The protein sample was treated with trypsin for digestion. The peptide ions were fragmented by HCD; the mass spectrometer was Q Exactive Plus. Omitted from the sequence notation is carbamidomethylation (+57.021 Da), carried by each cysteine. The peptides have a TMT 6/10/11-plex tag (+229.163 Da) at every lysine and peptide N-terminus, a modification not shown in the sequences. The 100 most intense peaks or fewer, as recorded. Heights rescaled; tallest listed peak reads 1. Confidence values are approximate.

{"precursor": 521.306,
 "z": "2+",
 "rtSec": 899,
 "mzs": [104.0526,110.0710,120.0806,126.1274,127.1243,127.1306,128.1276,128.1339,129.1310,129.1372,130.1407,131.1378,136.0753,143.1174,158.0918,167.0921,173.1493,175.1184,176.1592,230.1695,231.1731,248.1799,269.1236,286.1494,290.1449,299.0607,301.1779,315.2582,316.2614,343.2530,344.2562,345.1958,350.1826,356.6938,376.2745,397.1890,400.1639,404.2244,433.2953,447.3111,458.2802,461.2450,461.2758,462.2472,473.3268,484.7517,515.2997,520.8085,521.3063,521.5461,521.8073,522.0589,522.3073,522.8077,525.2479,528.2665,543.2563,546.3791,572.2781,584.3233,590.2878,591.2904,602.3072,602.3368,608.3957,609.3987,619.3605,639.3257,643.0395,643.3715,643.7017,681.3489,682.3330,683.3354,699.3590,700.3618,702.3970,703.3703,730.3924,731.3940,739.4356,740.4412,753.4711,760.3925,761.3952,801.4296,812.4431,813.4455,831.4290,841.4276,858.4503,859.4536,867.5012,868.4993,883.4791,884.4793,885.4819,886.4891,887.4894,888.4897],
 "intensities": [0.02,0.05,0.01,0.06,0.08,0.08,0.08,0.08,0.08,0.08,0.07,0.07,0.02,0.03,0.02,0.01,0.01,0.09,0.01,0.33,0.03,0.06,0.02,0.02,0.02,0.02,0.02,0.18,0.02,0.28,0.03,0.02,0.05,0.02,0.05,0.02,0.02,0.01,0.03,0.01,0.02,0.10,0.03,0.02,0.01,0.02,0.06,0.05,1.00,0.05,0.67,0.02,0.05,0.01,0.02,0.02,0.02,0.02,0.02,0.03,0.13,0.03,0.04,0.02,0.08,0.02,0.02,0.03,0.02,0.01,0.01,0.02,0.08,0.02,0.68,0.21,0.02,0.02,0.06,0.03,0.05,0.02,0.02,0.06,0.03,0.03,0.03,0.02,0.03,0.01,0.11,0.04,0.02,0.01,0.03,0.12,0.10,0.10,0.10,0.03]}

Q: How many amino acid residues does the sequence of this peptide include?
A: Number of residues: 7.

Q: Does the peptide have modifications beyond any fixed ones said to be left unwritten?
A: Modifications to report: none.

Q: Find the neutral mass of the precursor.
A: Computed: 1040.597 Da. Method: (m/z − 1.00728) × 2.

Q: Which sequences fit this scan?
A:
1. IPPAMQR, probability 85%

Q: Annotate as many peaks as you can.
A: 521.3063 (prec++), 699.3590 (y6+), 521.8073 (prec++ isotope), 230.1695 (whole tag), 343.2530 (b1+), 700.3618 (y6+ isotope), 315.2582 (a1+), 175.1184 (y1+), 128.1276 (reporter), 128.1339 (reporter), 608.3957 (b4+), 127.1306 (reporter), 129.1372 (reporter), 129.1310 (reporter), 127.1243 (reporter), 682.3330 (y6-NH3+), 131.1378 (reporter), 130.1407 (reporter), 126.1274 (reporter), 739.4356 (b5+), 522.3073 (prec++ 2nd isotope), 350.1826 (y6++), 602.3072 (y5+), 344.2562 (b1+ isotope), 231.1731 (whole tag isotope), 525.2479 (internal PPAMQ), 683.3354 (y6-NH3+ isotope), 316.2614 (a1+ isotope), 158.0918 (y1-NH3+), 609.3987 (b4+ isotope), 397.1890 (internal PPAM), 867.5012 (b6+), 104.0526 (M immonium), 286.1494 (y2-NH3+), 740.4412 (b5+ isotope), 522.8077 (prec++ 3rd isotope), 868.4993 (b6+ isotope)

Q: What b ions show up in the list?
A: b1, b4, b5 and b6.

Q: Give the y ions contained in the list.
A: y1, y5 and y6.